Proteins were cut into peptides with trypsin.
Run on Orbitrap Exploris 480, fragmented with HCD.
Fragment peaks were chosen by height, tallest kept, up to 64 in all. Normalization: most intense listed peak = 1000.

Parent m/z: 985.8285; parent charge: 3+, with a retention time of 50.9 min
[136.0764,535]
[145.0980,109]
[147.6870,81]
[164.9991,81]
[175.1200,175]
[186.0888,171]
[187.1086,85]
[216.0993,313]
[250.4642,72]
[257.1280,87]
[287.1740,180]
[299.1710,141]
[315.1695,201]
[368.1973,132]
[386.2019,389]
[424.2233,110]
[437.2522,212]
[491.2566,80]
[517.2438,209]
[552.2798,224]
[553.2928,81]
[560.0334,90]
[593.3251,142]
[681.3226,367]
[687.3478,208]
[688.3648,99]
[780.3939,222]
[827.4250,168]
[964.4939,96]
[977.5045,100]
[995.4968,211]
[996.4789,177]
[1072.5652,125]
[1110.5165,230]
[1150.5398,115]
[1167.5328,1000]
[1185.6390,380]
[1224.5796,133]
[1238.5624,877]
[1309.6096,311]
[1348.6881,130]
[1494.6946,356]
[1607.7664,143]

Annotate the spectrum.
y1 +R 175.1200, y3 +YV 437.2522, y4 +D 552.2798, y5 +E 681.3226, y6 +V 780.3939, y8 +NT 995.4968, y9 +D 1110.5165, y10 +G 1167.5328, y11 +A 1238.5624, y12 +A 1309.6096, y14 +GQ 1494.6946, y15 +I 1607.7664, b3 +SGA 216.0993, b4 +V 315.1695, b5 +A 386.2019, b6 +M 517.2438, b8 +GL 687.3478, b12 1072.5652, b13 +L 1185.6390, b14 +Y 1348.6881, b5-H2O 368.1973, b10-H2O 827.4250, a4 287.1740, internal GQ 186.0888, internal GQA 257.1280, internal AIN 299.1710, imm Y 136.0764

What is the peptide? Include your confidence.
SGAVAMGLSAINLYIGQAAGDNTVEDYVR (prob. 99%)

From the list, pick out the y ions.
y1, y3, y4, y5, y6, y8, y9, y10, y11, y12, y14 and y15.

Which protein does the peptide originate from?
Adenylyl-sulfate reductase subunit alpha (aprA, A0A6N7ITY8, Desulfofundulus thermobenzoicus), residues 51 to 79 (shared; other genes: 1).